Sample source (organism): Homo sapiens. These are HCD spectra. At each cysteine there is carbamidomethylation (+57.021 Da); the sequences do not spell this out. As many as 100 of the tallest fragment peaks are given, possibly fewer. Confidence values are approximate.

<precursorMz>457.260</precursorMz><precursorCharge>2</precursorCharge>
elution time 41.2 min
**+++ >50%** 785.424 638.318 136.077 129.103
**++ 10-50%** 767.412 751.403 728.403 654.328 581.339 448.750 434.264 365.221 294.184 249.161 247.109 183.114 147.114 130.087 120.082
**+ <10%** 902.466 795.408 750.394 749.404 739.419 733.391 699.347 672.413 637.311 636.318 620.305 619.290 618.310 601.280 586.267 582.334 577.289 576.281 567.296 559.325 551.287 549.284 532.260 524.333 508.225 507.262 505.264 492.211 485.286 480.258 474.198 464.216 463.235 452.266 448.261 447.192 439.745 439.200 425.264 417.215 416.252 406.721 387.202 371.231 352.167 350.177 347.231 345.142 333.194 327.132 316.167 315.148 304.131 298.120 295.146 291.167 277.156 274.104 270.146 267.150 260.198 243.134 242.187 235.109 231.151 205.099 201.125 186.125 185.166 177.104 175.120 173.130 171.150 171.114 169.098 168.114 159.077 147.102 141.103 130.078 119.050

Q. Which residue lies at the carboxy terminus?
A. It is lysine (K).

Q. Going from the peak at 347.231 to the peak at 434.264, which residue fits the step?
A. The distance between the peaks is 87.033, which fits the residue mass of serine (S), 87.032.

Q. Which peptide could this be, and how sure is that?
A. KGFFSSLK
How sure: 0.90
Could also be: none

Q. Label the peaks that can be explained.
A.
y7 785.424
y1-H2O 129.103
precursor-NH3^2+ 448.750
y1 147.114
y1-NH3 130.087
imm. F 120.082
y5 581.339
y6 728.403
y4 434.264
b7 767.412
SL-H2O internal 183.114
b6 654.328
y3 347.231
y2 260.198
b6-H2O 636.318
b2-NH3 169.098
a7 739.419
precursor-H2O^2+ 448.261
GFF internal 352.167
b3 333.194
b7-H2O 749.404
b3-NH3 316.167
b7-NH3 750.394
FS internal 235.109
SL internal 201.125
b5 567.296
y5^2+ 291.167
b2 186.125
GF internal 205.099
GFFS internal 439.200
y4-H2O 416.252
y2-H2O 242.187
b4-NH3 463.235
b5-H2O 549.284
GF-CO internal 177.104
SL-CO internal 173.130
FF internal 295.146
b2-H2O 168.114
FF-CO internal 267.150

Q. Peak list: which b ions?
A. b2, b3, b5, b6 and b7.

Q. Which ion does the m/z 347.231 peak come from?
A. m/z 347.231, ion y3, the last 3 residues (SLK), charge 1+.

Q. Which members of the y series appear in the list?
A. y1, y2, y3, y4, y5, y6 and y7.